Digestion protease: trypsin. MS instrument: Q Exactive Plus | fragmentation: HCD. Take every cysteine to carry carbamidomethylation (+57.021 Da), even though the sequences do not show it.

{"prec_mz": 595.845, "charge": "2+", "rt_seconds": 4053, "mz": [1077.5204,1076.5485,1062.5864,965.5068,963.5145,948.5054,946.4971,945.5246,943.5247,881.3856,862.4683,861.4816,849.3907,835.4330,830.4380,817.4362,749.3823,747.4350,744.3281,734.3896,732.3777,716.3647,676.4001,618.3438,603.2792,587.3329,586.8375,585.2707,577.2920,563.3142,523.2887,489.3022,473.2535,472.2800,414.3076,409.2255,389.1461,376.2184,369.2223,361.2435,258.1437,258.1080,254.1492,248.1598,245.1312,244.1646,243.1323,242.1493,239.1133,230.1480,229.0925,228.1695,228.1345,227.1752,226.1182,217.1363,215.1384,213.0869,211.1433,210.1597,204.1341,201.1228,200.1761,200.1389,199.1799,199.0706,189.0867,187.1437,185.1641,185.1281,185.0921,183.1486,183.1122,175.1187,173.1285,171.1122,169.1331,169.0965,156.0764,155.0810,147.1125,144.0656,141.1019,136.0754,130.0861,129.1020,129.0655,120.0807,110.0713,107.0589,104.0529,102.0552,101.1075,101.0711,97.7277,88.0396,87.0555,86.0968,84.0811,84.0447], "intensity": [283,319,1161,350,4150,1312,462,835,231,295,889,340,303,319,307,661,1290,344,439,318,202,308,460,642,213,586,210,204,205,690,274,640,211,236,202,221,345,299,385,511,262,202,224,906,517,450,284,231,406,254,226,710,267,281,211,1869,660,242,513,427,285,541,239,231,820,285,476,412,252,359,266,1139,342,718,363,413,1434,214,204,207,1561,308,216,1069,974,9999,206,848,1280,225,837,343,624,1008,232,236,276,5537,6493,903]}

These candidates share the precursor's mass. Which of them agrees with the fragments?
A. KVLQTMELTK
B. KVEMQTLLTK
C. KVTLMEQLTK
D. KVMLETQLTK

(C)
Matched b and y ion counts: 8 for A, 8 for B, 12 for C and 9 for D.

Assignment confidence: high
Peak annotations: 147.1125 (y1), 248.1598 (y2), 361.2435 (y3), 489.3022 (y4), 618.3438 (y5), 749.3823 (y6), 862.4683 (y7), 963.5145 (y8), 1062.5864 (y9), 228.1695 (b2), 830.4380 (b7), 943.5247 (b8), 129.1020 (y1-H2O), 130.0861 (y1-NH3), 230.1480 (y2-H2O), 472.2800 (y4-NH3), 946.4971 (y8-NH3), 473.2535 (y8-H2O²⁺), 210.1597 (b2-H2O), 211.1433 (b2-NH3), 101.1075 (a1), 200.1761 (a2), 586.8375 (precursor-H2O²⁺), 587.3329 (precursor-NH3²⁺), 389.1461 (int. MEQ), 84.0447 (immonium E-H2O), 84.0811 (immonium K-NH3), 86.0968 (immonium L/I), 101.0711 (immonium Q), 102.0552 (immonium E), 104.0529 (immonium M)
Likely interfering peptide: LMSNALSTVTR [z=2] - 175.1187 (y1), 245.1312 (b2), 563.3142 (y5), 676.4001 (y6), 747.4350 (y7), 861.4816 (y8), 948.5054 (y9)